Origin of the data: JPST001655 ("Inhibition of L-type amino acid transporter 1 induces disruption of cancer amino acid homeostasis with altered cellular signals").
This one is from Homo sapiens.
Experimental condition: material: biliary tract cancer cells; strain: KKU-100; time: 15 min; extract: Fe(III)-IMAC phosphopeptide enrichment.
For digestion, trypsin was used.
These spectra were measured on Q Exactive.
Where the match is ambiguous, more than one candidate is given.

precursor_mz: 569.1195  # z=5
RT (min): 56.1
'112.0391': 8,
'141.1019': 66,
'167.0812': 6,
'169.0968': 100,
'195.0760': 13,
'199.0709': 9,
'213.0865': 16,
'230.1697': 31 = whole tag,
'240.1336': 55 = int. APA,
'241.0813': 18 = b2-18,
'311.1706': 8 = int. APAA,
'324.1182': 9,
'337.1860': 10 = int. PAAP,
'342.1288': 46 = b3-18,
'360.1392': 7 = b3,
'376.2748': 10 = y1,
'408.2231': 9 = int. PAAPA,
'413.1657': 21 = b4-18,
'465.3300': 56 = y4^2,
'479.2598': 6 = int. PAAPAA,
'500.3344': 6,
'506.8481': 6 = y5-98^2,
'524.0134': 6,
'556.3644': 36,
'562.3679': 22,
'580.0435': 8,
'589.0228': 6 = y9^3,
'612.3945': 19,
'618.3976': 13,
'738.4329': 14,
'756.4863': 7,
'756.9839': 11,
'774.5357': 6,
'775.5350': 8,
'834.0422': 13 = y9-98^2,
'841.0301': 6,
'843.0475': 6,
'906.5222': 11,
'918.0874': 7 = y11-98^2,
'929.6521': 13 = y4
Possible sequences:
- [Acetyl]-SETAPAAPAAPAPAEK[TMT6plex]T[Phospho]PVK[TMT6plex]K[TMT6plex] (0.90)
PTMs: acetylation on the N-terminus, a TMT 6/10/11-plex tag on K16, phosphorylation on T17, a TMT 6/10/11-plex tag on K20 and a TMT 6/10/11-plex tag on K21
Theoretical neutral mass: 2840.5657 Da
Precursor mass error: -1.6 ppm
Bonds covered: 4 of 20
Measured neutral mass: 2840.561 Da
Order taken from the database: S1-T3, A4-A12, P13-T17, P18-K20